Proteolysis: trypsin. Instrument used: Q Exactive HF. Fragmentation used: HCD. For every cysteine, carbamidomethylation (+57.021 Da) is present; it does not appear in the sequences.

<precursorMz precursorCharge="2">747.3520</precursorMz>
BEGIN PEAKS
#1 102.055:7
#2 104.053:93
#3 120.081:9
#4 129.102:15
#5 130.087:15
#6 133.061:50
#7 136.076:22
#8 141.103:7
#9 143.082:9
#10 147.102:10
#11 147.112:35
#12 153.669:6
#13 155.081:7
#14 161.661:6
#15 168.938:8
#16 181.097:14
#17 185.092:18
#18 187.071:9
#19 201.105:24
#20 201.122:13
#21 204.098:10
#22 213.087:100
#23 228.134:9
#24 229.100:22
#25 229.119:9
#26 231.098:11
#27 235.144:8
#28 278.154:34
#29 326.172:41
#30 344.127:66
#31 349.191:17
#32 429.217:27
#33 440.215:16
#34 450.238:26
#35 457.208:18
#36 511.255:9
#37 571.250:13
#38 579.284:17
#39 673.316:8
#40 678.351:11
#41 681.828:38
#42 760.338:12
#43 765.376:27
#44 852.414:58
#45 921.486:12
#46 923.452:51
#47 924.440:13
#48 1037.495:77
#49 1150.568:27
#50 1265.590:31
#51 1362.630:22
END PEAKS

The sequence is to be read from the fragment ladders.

The precursor appears at m/z 747.3520 with charge 2+; its neutral mass is 1492.689 Da.

y series, read from the C-terminus, starting from water plus a proton (19.018):
y1 147.112: +128.094 = K
y2 278.154: +131.042 = M
y3 349.191: +71.037 = A
y4 450.238: +101.047 = T
y5 579.284: +129.046 = E
y6 678.351: +99.067 = V
y7 765.376: +87.025 = S
y8 852.414: +87.038 = S
y9 923.452: +71.038 = A
y10 1037.495: +114.043 = N
y11 1150.568: +113.073 = L/I
y12 1265.590: +115.022 = D
y13 1362.630: +97.040 = P
Whole peptide (MH+) minus the last y ion: 131.07 = M

Series: b; read from: N-terminus; start: a proton (1.007):
b2 229.100: +228.093 = a gap that may be D + L/I, or E + V, or M + P, or N + N (this step gives no order)
b3 344.127: +115.027 = D
b4 457.208: +113.081 = L/I
b5 571.250: +114.042 = N

Spectrum assigned to MPDLNASSVETAMK (calc. 1492.690 Da). Caveat: nothing in these steps tells L from I.

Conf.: 0.99
Fragment ions: 102.055 (imm E); 104.053 (imm M); 129.102 (y1-18); 130.087 (y1-17); 147.112 (y1); 185.092 (internal-PD-28); 201.105 (a2); 201.122 (internal-DL-28); 213.087 (internal-PD); 228.134 (internal-LN); 229.100 (b2); 229.119 (internal-DL); 231.098 (internal-ET); 278.154 (y2); 326.172 (internal-PDL); 344.127 (b3); 349.191 (y3); 429.217 (a4); 440.215 (internal-PDLN); 450.238 (y4); 457.208 (b4); 571.250 (b5); 579.284 (y5); 673.316 (y13-17^2); 678.351 (y6); 681.828 (y13^2); 765.376 (y7); 852.414 (y8); 923.452 (y9); 1037.495 (y10); 1150.568 (y11); 1265.590 (y12); 1362.630 (y13)